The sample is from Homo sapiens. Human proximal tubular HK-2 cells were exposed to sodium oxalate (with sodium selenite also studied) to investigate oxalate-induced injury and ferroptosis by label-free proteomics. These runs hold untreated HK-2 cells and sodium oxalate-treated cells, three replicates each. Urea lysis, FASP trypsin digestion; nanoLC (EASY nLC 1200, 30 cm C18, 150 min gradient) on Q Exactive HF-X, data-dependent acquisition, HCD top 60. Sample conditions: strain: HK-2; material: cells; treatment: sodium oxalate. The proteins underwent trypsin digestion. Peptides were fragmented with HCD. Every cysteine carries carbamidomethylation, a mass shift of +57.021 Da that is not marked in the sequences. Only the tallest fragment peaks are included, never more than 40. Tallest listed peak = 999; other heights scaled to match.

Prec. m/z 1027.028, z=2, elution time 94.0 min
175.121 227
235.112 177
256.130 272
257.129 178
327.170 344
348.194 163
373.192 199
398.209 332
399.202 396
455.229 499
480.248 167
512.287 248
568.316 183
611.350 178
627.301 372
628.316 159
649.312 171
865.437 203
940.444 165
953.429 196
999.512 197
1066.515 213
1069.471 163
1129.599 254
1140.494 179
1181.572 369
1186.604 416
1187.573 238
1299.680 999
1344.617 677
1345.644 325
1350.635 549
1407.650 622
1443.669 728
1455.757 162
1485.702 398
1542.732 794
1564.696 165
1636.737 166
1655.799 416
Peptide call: (+42.01)-AAAAAGLGGGGAGPGPEAGDFLAR
Probability: 0.90
Could also be: none found
Modified residues: acetylation on the N-terminus; Monoisotopic mass: 2052.0025 Da; Explained intensity: 25%; Protein match: 40-kDa huntingtin-associated protein (F8A1, P23610); Taxon: Homo sapiens; Measured neutral mass: 2052.041 Da; Residues the ladder does not order: A1-A3, G8-A12, G13-A23
Matched peaks:
m/z 175.121: y1+
m/z 1186.604: y12+
m/z 1485.702: y17+
m/z 1655.799: y19+
m/z 256.130: b3+
m/z 327.170: b4+
m/z 398.209: b5+
m/z 455.229: b6+
m/z 568.316: b7+
m/z 649.312: y14-NH3++
Probably mixed in: GAQAAIVVYDITNEESFAR, 2+, precursor 1027.53. Ions: b3+ 257.129, b5+ 399.202, b6+ 512.287, y11+ 1344.617